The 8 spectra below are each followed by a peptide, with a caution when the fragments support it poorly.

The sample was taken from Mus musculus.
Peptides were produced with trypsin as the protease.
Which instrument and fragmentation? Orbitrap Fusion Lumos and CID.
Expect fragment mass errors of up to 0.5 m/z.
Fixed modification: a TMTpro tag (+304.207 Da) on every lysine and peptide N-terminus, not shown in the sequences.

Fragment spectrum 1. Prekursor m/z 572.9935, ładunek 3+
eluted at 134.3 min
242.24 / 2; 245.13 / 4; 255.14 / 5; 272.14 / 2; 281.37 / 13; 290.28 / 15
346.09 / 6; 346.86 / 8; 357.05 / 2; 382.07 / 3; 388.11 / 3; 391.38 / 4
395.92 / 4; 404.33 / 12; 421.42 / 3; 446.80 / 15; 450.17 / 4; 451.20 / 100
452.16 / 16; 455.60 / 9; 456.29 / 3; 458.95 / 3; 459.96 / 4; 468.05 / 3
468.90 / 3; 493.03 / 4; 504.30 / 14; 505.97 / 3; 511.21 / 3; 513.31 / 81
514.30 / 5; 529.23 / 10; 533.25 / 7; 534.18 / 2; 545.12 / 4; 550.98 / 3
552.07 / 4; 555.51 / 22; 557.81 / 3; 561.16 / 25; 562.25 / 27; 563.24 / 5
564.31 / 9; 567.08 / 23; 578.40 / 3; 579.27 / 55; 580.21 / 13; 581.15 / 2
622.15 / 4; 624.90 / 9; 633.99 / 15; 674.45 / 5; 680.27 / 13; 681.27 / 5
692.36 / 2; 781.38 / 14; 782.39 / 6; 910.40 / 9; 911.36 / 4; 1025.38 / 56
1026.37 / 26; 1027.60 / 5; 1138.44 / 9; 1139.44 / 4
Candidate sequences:
1. VEFTEDLQK, secure, 99%
Calculated monoisotopic mass: 1715.9591 Da; Bonds covered: 7 of 8; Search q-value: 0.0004; Order not fixed by the main ion series: V1-E2
Peaks accounted for:
290.28	y2²⁺
346.86	y3²⁺
382.07	b4-H2O²⁺
404.33	y4²⁺ or b1
446.80	b5-H2O²⁺
451.20	y1
452.16	y1 isotope
455.60	b5²⁺
468.90	y5²⁺
504.30	b6-H2O²⁺
513.31	b6²⁺
533.25	b2
534.18	b2 isotope
562.25	y2-NH3
563.24	y2-NH3 isotope
567.08	precursor-H2O³⁺
579.27	y2
580.21	y2 isotope
624.90	b8-H2O²⁺
633.99	b8²⁺
674.45	y3-H2O
680.27	b3
681.27	b3 isotope
692.36	y3
781.38	b4
782.39	b4 isotope
910.40	b5
911.36	b5 isotope
1025.38	b6
1026.37	b6 isotope
1138.44	b7
1139.44	b7 isotope

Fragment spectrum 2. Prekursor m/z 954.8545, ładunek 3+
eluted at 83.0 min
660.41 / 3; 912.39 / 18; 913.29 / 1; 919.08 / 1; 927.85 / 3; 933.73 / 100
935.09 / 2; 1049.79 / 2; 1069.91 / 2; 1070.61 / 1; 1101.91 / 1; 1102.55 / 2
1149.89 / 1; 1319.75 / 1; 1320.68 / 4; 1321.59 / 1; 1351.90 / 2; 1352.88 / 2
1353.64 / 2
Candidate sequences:
1. M[Oxidation]IVTPQSNRPVM[Oxidation]GIVQDTLTAVR, uncertain, 60%
2. something else, uncertain, 40%
Peaks accounted for:
927.85	y17-H2O²⁺
1102.55	b17²⁺
1319.75	y12

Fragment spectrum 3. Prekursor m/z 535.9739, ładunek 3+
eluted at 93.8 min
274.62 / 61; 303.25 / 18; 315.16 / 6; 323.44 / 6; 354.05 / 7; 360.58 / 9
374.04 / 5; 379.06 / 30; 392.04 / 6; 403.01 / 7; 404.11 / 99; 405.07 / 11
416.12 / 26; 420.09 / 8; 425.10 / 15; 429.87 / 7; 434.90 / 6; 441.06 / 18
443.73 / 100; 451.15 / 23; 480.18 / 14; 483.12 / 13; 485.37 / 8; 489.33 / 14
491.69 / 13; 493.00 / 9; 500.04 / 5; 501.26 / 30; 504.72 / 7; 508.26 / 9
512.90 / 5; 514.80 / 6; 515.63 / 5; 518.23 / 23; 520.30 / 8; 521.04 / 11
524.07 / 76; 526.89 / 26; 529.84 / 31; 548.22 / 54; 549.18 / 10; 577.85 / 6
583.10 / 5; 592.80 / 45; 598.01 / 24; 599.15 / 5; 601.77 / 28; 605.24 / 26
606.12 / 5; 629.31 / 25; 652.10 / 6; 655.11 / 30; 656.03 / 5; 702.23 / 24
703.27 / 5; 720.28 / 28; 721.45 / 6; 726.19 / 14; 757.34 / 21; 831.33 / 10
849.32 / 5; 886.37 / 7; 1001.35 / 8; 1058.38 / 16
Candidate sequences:
1. VPQQEDGPK, secure, 99%
Calculated monoisotopic mass: 1604.9019 Da; Bonds covered: 7 of 8; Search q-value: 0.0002; Order not fixed by the main ion series: P2-Q3
Peaks accounted for:
274.62	y2²⁺
303.25	y3²⁺
360.58	y4²⁺
379.06	b4²⁺
404.11	b1
405.07	b1 isotope
416.12	y5-H2O²⁺
425.10	y5²⁺
443.73	b5²⁺
451.15	y1
480.18	y6-H2O²⁺
483.12	b2-H2O
489.33	y6²⁺
501.26	b6²⁺ or b2
548.22	y2
549.18	y2 isotope
592.80	y8-H2O²⁺
601.77	y8²⁺
605.24	y3
606.12	y3 isotope
629.31	b3
702.23	y4-H2O
720.28	y4
721.45	y4 isotope
757.34	b4
831.33	y5-H2O
849.32	y5
886.37	b5
1001.35	b6
1058.38	b7

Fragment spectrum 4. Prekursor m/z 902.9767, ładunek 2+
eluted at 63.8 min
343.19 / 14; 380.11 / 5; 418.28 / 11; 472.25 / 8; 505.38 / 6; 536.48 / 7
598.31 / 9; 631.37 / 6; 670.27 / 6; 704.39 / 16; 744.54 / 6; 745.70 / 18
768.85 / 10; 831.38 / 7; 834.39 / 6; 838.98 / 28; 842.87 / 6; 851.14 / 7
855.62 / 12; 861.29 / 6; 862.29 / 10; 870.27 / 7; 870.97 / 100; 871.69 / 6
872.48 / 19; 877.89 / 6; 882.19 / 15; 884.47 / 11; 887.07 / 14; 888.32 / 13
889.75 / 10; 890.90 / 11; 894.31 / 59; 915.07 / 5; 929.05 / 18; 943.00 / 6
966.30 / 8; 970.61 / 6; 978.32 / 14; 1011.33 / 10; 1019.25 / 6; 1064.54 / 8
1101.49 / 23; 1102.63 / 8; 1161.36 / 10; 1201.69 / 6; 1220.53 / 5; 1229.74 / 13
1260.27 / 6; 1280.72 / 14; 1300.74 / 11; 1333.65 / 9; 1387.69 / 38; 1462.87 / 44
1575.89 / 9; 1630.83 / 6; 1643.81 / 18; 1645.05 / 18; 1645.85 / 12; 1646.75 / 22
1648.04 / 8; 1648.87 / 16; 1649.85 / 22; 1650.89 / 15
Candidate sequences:
1. LSAQSNSNNIEPAR, secure, 99%
Calculated monoisotopic mass: 1803.9400 Da; Bonds covered: 8 of 13; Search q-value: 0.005; Order not fixed by the main ion series: S5-N9, P12-A13
Peaks accounted for:
343.19	y3
418.28	b1
472.25	y4
505.38	b2
704.39	b4
894.31	precursor-H2O²⁺
1101.49	y10
1102.63	y10 isotope
1220.53	b9
1229.74	y11
1300.74	y12
1333.65	b10
1387.69	y13
1462.87	b11
1630.83	b13

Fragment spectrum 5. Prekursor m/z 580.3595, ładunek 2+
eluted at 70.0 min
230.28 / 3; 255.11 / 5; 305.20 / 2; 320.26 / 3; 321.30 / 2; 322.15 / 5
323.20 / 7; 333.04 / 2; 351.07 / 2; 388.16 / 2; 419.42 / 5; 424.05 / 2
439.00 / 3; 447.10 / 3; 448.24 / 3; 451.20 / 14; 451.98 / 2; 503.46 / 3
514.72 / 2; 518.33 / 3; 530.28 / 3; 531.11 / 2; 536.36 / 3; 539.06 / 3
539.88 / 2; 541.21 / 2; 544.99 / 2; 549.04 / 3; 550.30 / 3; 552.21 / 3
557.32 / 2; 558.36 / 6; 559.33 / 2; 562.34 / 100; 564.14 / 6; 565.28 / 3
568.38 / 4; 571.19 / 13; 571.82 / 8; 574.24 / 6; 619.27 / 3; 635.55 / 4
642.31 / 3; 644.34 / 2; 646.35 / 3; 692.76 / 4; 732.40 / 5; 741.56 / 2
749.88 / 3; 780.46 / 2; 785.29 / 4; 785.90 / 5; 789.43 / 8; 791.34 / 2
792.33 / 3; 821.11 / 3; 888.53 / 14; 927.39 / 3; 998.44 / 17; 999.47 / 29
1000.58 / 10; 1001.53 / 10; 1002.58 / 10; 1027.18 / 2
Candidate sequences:
1. NVTLGVPR, probable, 90%
Calculated monoisotopic mass: 1158.7045 Da; Bonds covered: 6 of 7; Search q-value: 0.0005; Order not fixed by the main ion series: P7-R8
Peaks accounted for:
255.11	y2-NH3
419.42	b1
518.33	b2
541.21	y5
571.19	precursor-H2O²⁺
619.27	b3
642.31	y6
732.40	b4
741.56	y7
789.43	b5
888.53	b6

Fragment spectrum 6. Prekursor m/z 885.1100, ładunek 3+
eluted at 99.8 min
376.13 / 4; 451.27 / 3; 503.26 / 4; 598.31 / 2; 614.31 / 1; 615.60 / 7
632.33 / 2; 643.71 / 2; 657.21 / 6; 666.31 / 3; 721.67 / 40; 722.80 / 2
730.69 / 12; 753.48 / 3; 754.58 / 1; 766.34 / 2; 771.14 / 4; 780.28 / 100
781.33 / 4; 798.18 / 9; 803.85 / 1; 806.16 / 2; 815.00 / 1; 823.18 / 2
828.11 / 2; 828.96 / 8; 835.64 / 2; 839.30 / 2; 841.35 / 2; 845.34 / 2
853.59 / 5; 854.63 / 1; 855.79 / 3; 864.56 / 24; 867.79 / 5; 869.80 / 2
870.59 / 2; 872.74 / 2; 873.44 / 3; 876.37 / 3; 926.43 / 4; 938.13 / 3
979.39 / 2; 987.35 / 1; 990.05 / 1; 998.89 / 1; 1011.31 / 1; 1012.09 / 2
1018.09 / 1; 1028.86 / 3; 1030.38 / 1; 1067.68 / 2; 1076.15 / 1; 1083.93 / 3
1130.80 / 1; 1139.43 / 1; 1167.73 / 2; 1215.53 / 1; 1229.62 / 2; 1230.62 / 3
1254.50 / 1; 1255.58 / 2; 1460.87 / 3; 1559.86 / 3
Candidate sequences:
1. APGQADANGEALDNVFFESLQR, probable, 90%
Calculated monoisotopic mass: 2652.3104 Da; Bonds covered: 5 of 21; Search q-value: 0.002; Order not fixed by the main ion series: P2-V15, S19-R22
Peaks accounted for:
376.13	b1
503.26	y4
632.33	y5
864.56	b15²⁺
926.43	y7
938.13	b16²⁺

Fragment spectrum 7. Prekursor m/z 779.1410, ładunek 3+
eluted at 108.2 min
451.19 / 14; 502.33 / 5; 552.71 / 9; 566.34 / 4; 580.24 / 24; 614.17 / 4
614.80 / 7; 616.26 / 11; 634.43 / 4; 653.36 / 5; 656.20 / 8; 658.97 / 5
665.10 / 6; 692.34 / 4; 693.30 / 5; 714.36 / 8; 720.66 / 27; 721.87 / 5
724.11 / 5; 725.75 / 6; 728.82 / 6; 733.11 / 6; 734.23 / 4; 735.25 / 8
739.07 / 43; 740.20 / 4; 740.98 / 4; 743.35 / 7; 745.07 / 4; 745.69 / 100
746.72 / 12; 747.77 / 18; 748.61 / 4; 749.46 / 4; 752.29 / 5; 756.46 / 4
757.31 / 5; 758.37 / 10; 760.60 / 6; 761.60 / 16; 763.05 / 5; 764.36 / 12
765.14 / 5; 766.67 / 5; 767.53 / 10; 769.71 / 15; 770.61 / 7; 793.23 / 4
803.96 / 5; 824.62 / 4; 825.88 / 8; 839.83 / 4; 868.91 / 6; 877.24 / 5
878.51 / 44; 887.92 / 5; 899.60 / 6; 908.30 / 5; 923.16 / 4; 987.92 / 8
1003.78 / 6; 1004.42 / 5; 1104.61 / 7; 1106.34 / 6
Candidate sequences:
1. LSALSQVTPLLTNIEK, probable, 90%
Calculated monoisotopic mass: 2334.4019 Da; Bonds covered: 5 of 15; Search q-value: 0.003; Order not fixed by the main ion series: L1-T8, P9-L11, T12-N13
Peaks accounted for:
451.19	y1
552.71	b8²⁺
580.24	y2
616.26	y8²⁺
693.30	y3
714.36	b11²⁺
758.37	b5-H2O
878.51	b14²⁺
908.30	y5
1104.61	b8

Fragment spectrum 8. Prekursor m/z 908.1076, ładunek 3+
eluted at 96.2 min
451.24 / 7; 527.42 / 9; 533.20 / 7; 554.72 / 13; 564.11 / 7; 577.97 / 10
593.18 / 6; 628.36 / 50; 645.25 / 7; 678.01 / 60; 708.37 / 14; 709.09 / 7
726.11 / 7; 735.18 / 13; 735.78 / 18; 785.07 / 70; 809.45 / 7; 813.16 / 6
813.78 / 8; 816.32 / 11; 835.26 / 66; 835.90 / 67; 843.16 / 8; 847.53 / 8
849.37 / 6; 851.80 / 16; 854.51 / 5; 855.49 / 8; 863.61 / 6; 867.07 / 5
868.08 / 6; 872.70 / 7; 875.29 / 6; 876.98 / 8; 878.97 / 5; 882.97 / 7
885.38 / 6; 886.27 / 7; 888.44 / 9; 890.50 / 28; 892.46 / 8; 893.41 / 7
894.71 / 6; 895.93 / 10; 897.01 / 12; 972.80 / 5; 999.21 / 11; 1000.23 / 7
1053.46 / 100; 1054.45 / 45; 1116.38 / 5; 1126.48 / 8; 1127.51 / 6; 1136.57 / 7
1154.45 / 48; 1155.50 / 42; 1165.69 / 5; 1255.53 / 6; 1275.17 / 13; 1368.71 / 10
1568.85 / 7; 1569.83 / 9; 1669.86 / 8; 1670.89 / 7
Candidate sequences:
1. VEFETSEEVDVTPTFDTM[Oxidation]GLR, secure, 99%
Calculated monoisotopic mass: 2721.3016 Da; Bonds covered: 12 of 20; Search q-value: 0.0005; Order not fixed by the main ion series: V1-E2, F3-E4, T5-S6, P13-T14, T17-R21
Peaks accounted for:
527.42	y9²⁺
533.20	b2
577.97	y10²⁺
593.18	y5
628.36	b8²⁺
678.01	b9²⁺
708.37	y6
735.78	b10²⁺
785.07	b11²⁺
809.45	b4
835.90	b12²⁺
854.51	y15-H2O²⁺
855.49	y7
863.61	y15²⁺
892.46	b5-H2O
999.21	b15-H2O²⁺
1053.46	y9
1054.45	y9 isotope
1126.48	b7
1127.51	b7 isotope
1136.57	y10-H2O
1154.45	y10
1155.50	y10 isotope
1255.53	b8
1368.71	y12
1568.85	b11
1669.86	b12
1670.89	b12 isotope